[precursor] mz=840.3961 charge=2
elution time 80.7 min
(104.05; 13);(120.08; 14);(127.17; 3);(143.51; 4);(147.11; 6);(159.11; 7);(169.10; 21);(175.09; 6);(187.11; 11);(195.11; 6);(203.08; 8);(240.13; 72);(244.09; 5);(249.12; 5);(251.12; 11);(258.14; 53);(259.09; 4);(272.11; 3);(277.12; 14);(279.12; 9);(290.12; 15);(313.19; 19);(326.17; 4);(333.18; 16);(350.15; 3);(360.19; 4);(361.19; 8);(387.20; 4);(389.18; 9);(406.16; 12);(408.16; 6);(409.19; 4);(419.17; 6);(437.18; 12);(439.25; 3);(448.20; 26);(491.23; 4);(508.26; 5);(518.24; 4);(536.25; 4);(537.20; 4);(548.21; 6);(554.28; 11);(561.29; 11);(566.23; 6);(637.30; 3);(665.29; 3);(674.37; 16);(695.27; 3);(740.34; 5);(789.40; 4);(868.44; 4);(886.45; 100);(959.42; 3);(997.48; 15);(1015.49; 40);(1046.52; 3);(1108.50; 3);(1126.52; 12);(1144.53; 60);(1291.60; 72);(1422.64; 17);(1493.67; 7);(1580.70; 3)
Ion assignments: 147.11: y1+, 333.18: y3+, 448.20: y4+, 561.29: y5+, 674.37: y6+, 789.40: y7+, 886.45: y8+, 1015.49: y9+, 1144.53: y10+, 1291.60: y11+, 1422.64: y12+, 1493.67: y13+, 187.11: b2+, 258.14: b3+, 389.18: b4+, 536.25: b5+, 665.29: b6+, 868.44: y8-H2O+, 997.48: y9-H2O+, 1126.52: y10-H2O+, 637.30: y11-H2O++, 169.10: b2-H2O+, 240.13: b3-H2O+, 518.24: b5-H2O+, 159.11: a2+, 361.19: a4+, 508.26: a5+, 175.09: internal AM-CO, 203.08: internal AM, 249.12: internal FE-CO, 251.12: internal MF-CO, 259.09: internal EE, 272.11: internal SAM-H2O, 277.12: internal FE, 279.12: internal MF, 290.12: internal SAM, 326.17: internal PDL, 350.15: internal AMF, 406.16: internal FEE, 408.16: internal MFE, 437.18: internal SAMF, 439.25: internal PDLI, 537.20: internal MFEE, 554.28: internal PDLID, 104.05: M immonium, 120.08: F immonium
Proposed sequence: VSAMFEEPDLIDGEK, 99%
Modified residues: none
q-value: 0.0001
Neutral mass: 1678.778 Da
Order not shown by the fragments: V1-S2, G13-E14

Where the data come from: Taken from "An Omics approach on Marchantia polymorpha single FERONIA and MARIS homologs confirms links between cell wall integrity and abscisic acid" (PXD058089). Species sampled: Marchantia polymorpha. Sample details: run type: fraction series; material: thallus with rhizoids; pooled conditions: Tak-1, Tak-2, Mpfer-1, Mpmri-1; extract: strong cation exchange fractionation; fraction: SCX fraction 5. Enzymatic digestion was performed using trypsin. Recorded with HCD fragmentation (instrument: Q Exactive Plus).